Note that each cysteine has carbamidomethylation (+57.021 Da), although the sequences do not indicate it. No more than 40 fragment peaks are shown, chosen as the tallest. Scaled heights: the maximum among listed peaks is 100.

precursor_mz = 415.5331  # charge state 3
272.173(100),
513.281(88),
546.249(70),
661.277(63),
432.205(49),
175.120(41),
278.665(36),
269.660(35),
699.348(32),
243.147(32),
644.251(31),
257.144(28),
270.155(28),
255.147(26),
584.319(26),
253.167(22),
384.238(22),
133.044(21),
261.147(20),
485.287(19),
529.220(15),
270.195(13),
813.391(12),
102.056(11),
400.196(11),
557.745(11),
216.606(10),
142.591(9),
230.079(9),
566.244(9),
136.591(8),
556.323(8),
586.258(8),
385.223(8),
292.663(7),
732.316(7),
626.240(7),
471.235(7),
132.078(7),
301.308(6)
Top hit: IRN[Deamidated]QADNCPR
Conf.: 85%
Other contenders: IRNQ[Deamidated]ADNCPR (15%)
Same sequence; the site is what is uncertain.
Calculated monoisotopic mass: 1243.5728 Da; Error: +3.8 ppm; Share of listed intensity explained: 76%; Protein match: Cartilage oligomeric matrix protein (COMP, P49747); Measured neutral mass: 1243.577 Da
Interpreted peaks (first sequence): 175.120 -> y1, 272.173 -> y2, 136.591 -> y2^2+, 432.205 -> y3, 216.606 -> y3^2+, 546.249 -> y4, 661.277 -> y5, 732.316 -> y6, 270.195 -> b2, 385.223 -> b3, 513.281 -> b4, 257.144 -> b4^2+, 584.319 -> b5, 292.663 -> b5^2+, 699.348 -> b6, 813.391 -> b7, 255.147 -> y2-NH3, 529.220 -> y4-NH3, 644.251 -> y5-NH3, 557.745 -> y9-NH3^2+, 253.167 -> b2-NH3, 485.287 -> a4, 556.323 -> a5, 230.079 -> int(DN), 400.196 -> int(RN[Deamidated]Q), 471.235 -> int(RN[Deamidated]QA), 133.044 -> C(cam) immonium

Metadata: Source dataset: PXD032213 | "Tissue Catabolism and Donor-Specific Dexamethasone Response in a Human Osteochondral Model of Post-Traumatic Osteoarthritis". Species sampled: Homo sapiens. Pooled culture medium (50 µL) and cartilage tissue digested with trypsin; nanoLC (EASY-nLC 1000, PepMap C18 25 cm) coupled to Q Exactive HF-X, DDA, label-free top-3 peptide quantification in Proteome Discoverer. For digestion, trypsin was used. Acquisition: HCD on Q Exactive HF-X.